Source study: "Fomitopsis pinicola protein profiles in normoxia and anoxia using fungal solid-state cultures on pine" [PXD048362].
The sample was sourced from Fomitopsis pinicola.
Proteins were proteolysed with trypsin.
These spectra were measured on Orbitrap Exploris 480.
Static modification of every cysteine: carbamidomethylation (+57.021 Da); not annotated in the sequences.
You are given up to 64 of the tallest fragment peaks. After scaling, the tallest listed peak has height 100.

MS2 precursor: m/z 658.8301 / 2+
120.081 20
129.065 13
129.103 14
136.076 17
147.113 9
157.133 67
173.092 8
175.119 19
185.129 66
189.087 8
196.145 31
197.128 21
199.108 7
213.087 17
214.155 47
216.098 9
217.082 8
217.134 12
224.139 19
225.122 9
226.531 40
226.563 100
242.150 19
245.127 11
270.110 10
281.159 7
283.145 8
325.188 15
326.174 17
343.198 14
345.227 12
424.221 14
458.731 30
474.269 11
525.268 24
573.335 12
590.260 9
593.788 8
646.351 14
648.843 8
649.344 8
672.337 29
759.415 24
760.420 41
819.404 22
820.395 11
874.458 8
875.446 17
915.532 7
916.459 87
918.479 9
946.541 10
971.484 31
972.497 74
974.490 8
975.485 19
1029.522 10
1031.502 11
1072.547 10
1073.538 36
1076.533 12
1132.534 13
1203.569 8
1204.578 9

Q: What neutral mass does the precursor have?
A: Applying (m/z − 1.00728) × 2 yields 1315.646 Da.

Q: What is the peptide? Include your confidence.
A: LATDPFFTNYK 99%

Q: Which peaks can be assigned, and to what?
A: 916.459 y7, 157.133 a2, 185.129 b2, 458.731 y7²⁺, 672.337 y5, 525.268 y4, 819.404 y6, 120.081 immonium F, 136.076 immonium Y, 129.103 y1-H2O, 424.221 y3, 1132.534 y9, 147.113 y1, 1204.578 y10 isotope, 1203.569 y10
Probable second peptide in the scan: QITPDWVEAVR, charge 2, m/z 657.35; its peaks: 175.119 y1, 242.150 b2, 343.198 b3, 345.227 y3, 474.269 y4, 573.335 y5, 759.415 y6, 1072.547 y9